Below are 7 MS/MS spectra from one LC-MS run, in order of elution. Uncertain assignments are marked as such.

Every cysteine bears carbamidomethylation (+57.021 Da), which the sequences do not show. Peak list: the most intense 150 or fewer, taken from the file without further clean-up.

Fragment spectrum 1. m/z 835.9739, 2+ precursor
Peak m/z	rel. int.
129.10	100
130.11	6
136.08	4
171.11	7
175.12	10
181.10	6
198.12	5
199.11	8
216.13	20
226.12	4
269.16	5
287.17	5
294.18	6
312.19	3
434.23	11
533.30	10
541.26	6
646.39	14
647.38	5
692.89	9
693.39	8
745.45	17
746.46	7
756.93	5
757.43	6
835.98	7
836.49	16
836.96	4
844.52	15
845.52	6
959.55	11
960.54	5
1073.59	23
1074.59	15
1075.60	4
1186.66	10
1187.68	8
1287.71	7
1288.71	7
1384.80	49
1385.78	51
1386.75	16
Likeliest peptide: ASKPTLNDVVIVSATR
Est. probability: 0.99
Alternatives: none close
Labelled peaks:
1384.80 → y13
1073.59 → y10
216.13 → internal-SK
745.45 → y7
1074.59 → y10 isotope
844.52 → y8
646.39 → y6
959.55 → y9
434.23 → y4
1186.66 → y11
175.12 → y1
533.30 → y5
692.89 → y13++
199.11 → internal-PT
1187.68 → y11 isotope
693.39 → y13++ isotope
1288.71 → y12 isotope
1287.71 → y12
746.46 → y7 isotope
171.11 → internal-PT-CO
845.52 → y8 isotope
181.10 → internal-PT-H2O
757.43 → y14++ isotope
541.26 → internal-PTLND
294.18 → internal-PTL-H2O
756.93 → y14++
269.16 → b3-H2O
287.17 → b3
198.12 → internal-SK-H2O
1075.60 → y10 2nd isotope
312.19 → internal-PTL

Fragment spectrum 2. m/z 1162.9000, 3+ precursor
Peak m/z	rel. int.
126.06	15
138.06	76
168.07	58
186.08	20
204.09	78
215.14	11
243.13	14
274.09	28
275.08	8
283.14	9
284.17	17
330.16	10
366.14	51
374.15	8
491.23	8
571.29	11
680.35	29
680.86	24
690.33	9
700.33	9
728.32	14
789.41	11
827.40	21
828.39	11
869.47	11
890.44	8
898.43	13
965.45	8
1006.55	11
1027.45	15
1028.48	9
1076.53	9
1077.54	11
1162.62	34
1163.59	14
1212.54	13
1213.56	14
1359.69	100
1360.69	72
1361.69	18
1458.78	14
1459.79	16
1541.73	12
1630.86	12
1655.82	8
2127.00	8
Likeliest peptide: IESSSSHVAEGQTLDLNCVVPGQAHAQVTWHK picked at isotope +1
Est. probability: 0.85
Alternatives: none of these - 0.15
Labelled peaks:
1359.69 → y12
1360.69 → y12 isotope
680.35 → y12++
680.86 → y12++ isotope
827.40 → b8
1361.69 → y12 2nd isotope
284.17 → y2
1459.79 → y13 isotope
1027.45 → b10
728.32 → b7
243.13 → b2
1458.78 → y13
1212.54 → b12
898.43 → b9
1541.73 → b15
215.14 → a2
571.29 → y4
869.47 → y7
1077.54 → y9
330.16 → b3
283.14 → internal-PGQ
700.33 → a7
2127.00 → b20
374.15 → internal-NCV
491.23 → internal-PGQAH

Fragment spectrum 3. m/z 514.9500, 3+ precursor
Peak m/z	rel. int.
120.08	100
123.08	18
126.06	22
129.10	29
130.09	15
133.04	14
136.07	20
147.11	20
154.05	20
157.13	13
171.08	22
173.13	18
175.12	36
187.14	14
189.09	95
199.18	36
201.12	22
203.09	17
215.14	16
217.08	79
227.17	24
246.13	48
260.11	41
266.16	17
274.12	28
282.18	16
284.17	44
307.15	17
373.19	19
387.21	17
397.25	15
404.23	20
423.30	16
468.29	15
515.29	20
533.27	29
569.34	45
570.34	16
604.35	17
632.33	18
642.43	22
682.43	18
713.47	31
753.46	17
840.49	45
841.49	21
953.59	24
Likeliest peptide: SEVCLLSALTALHK picked at isotope +1
Est. probability: 0.99
Alternatives: none close
Labelled peaks:
189.09 → a2
217.08 → b2
840.49 → y8
569.34 → y5
284.17 → y2
129.10 → y1-H2O
953.59 → y9
841.49 → y8 isotope
147.11 → y1
373.19 → internal-VCL
682.43 → y6
266.16 → y2-H2O
387.21 → internal-CLL
753.46 → y7
570.34 → y5 isotope
468.29 → y4
397.25 → y3
130.09 → y1-NH3
133.04 → Imm-C(cam)

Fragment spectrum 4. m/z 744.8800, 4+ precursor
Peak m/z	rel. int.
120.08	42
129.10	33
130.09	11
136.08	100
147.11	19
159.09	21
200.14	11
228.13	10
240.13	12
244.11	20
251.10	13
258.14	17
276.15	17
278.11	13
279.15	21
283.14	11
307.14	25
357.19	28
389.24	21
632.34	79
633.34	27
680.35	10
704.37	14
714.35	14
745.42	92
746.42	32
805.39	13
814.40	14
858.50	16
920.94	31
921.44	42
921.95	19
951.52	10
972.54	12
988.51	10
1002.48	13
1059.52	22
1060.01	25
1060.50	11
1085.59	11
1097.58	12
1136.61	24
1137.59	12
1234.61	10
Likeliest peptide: GKQEAHFSLVHYAGTVDYNILGWLEK picked at isotope +1
Est. probability: 0.85
Alternatives: none of these - 0.15
Labelled peaks:
136.08 → Imm-Y
632.34 → y5
120.08 → Imm-F
921.44 → b17++ isotope
129.10 → y1-H2O
920.94 → b17++
357.19 → internal-LGW
1059.52 → b19++
159.09 → Imm-W
389.24 → y3
244.11 → internal-GW
147.11 → y1
921.95 → b17++ 2nd isotope
258.14 → y2-H2O
276.15 → y2
858.50 → y7
278.11 → internal-YN
805.39 → b15-NH3++
1002.48 → b18++
1097.58 → b10
972.54 → y8
130.09 → y1-NH3
200.14 → internal-NI-CO
228.13 → internal-NI

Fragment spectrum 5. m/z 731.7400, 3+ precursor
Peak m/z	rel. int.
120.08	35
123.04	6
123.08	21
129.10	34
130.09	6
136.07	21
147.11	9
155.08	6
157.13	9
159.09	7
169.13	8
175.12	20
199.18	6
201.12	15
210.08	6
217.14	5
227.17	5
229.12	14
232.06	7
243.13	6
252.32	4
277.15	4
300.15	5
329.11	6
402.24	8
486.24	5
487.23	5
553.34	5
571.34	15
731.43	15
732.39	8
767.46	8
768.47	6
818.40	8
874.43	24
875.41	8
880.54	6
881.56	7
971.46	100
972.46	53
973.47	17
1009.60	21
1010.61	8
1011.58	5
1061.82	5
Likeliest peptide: DTLKLPVLEVLPGGGWDNLR picked at isotope +1
Est. probability: 0.90
Alternatives: none close
Labelled peaks:
971.46 → y9
972.46 → y9 isotope
874.43 → y8
1009.60 → b9
175.12 → y1
973.47 → y9 2nd isotope
571.34 → b5
201.12 → internal-EV-CO
229.12 → internal-EV
1010.61 → b9 isotope
402.24 → y3
767.46 → b7
159.09 → Imm-W
243.13 → internal-LE
768.47 → b7 isotope
880.54 → b8
155.08 → internal-PG
486.24 → y9++
553.34 → b5-H2O

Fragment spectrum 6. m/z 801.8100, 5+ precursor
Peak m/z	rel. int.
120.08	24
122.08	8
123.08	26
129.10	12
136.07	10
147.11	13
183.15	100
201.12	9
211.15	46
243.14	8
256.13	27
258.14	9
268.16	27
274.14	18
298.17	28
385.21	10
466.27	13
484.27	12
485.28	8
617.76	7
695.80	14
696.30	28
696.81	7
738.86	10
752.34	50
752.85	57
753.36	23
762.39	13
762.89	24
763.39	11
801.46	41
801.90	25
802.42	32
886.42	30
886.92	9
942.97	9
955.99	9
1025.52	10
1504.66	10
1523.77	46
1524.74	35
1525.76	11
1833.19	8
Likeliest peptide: YRGDEEPYHSVGLPIGLPLSSVIPYTHFDVQFLEK picked at isotope +2
Est. probability: 0.60
Alternatives: none of these - 0.40
Labelled peaks:
752.34 → b13++
1523.77 → y12
298.17 → internal-PLS
696.30 → b12++ isotope
268.16 → internal-GLP
256.13 → internal-SSV-H2O
762.89 → y12++ isotope
120.08 → Imm-F
274.14 → internal-SSV
695.80 → b12++
147.11 → y1
762.39 → y12++
484.27 → internal-PLSSV
129.10 → y1-H2O
763.39 → y12++ 2nd isotope
136.07 → Imm-Y
1025.52 → y8
258.14 → y2-H2O
485.28 → internal-PLSSV isotope
696.81 → b12++ 2nd isotope
617.76 → b10++

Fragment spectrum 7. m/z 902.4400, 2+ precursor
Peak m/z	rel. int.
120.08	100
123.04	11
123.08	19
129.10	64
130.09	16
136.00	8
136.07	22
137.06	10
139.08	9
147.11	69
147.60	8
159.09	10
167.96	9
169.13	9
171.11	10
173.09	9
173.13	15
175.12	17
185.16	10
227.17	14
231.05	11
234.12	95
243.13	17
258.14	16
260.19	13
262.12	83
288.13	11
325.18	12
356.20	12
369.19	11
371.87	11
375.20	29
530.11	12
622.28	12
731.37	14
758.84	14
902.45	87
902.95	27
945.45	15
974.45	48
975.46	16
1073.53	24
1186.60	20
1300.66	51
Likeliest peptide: NFLENLVTAFNVGSEK with a sodium ion in place of a proton (+21.982 Da); the site is not settled
Est. probability: 0.40
Alternatives: none of these - 0.60
Labelled peaks:
120.08 → Imm-F
234.12 → a2
902.45 → p++
262.12 → b2
147.11 → y1
129.10 → y1-H2O
1300.66 → y12
974.45 → y9
375.20 → b3
902.95 → p++ isotope
1073.53 → y10
1186.60 → y11
243.13 → internal-LE
975.46 → y9 isotope
130.09 → y1-NH3
731.37 → b6
173.09 → internal-TA

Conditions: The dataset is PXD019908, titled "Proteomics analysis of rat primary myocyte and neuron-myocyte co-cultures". The sample material stems from Rattus norvegicus. The study asks how sympathetic neurons affect cardiomyocyte network dynamics and conduction, using neonatal rat cardiomyocyte monocultures and sympathetic stellate neuron–cardiomyocyte co-cultures. Label-free proteomics compared co-cultures with myocyte monocultures. Only the co-culture runs are in this set. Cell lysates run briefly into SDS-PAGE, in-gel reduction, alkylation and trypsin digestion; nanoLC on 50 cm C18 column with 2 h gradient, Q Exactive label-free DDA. The enzyme used for digestion was trypsin. Measurements were performed with Q Exactive as the instrument.